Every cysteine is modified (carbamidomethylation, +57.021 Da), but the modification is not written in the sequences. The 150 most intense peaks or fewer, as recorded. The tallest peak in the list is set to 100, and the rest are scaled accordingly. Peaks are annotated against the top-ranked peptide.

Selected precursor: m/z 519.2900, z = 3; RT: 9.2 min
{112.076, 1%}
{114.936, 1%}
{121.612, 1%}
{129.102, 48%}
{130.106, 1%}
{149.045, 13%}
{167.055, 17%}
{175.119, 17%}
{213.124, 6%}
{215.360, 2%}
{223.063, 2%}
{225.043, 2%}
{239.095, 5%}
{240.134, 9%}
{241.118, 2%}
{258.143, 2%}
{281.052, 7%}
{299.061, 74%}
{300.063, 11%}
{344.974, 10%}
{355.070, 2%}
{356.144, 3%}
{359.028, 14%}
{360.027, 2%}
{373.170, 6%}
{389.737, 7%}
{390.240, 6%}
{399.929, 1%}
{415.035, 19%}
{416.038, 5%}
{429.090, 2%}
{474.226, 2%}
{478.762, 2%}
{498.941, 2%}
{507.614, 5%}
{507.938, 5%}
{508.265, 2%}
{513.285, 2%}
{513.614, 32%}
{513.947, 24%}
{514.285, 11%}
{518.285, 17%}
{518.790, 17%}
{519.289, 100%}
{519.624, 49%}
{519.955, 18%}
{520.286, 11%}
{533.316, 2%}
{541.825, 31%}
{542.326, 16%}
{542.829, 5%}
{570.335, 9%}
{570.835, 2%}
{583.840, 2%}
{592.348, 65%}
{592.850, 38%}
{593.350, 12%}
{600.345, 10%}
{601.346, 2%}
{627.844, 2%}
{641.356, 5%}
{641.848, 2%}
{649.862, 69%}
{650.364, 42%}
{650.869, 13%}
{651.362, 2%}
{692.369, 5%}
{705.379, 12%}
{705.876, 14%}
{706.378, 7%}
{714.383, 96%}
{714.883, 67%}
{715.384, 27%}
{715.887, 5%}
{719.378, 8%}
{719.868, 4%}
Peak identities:
mz,ion
175.119,y1
600.345,y5
541.825,y9^2
592.348,y10^2
649.862,y11^2
714.383,y12^2
258.143,b2
373.170,b3
478.762,b8^2
533.316,y9-NH3^2
583.840,y10-NH3^2
705.379,y12-H2O^2
705.876,y12-NH3^2
240.134,b2-H2O
241.118,b2-NH3
356.144,b3-NH3
513.285,parent-H2O^3
513.614,parent-NH3^3
519.289,parent^3
513.947,parent-NH3^3 isotope
514.285,parent-NH3^3 2nd isotope
519.624,parent^3 isotope
519.955,parent^3 2nd isotope
520.286,parent^3 3rd isotope
542.326,y9^2 isotope
542.829,y9^2 2nd isotope
592.850,y10^2 isotope
593.350,y10^2 2nd isotope
601.346,y5 isotope
650.364,y11^2 isotope
650.869,y11^2 2nd isotope
706.378,y12-NH3^2 isotope
714.883,y12^2 isotope
715.384,y12^2 2nd isotope
715.887,y12^2 3rd isotope
Best candidate: KEDTPTKRPNTIR, 99%
Mods: none; Calculated mass: 1554.8478 Da; Precursor mass error: +0.2 ppm; Intensity explained: 70%; Cleavages seen: 6 of 12; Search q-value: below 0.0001; Species: Nasonia vitripennis; Neutral mass: 1554.848 Da; Residues whose order the peaks leave open: P5-R8, P9-I12

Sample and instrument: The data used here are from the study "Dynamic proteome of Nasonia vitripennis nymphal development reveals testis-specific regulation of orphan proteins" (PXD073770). The sample analysed here came from Nasonia vitripennis. Proteolytic enzyme: trypsin. MS used: Q Exactive HF.